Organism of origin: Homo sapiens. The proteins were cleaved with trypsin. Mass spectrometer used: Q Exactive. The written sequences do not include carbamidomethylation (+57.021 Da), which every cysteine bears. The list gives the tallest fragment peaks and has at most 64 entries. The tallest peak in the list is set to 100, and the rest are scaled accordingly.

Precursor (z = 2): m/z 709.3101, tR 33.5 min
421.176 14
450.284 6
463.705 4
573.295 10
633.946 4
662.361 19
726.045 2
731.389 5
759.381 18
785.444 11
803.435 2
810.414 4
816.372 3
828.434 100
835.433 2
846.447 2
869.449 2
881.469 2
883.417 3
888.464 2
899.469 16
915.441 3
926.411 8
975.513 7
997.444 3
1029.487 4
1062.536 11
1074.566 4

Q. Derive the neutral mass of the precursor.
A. 1416.606 Da. Working: subtract the proton mass 1.00728 from the m/z, then multiply by 2.

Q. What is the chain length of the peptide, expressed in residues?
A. 11 residues in total.

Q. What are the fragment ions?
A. y3 at 450.284; y5 at 662.361; y7 at 926.411; y7++ at 463.705; y8 at 997.444; b3 at 421.176; y6-H3PO4 at 731.389; y7-H3PO4 at 828.434; y8-H3PO4 at 899.469; y9-H3PO4 at 1062.536

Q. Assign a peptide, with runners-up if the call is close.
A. (ac)-SQYAPS(ph)PDFKR (99%)

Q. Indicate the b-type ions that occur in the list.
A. b3.

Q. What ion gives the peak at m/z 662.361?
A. m/z 662.361 is y5: the last 5 residues (PDFKR), charge 1+.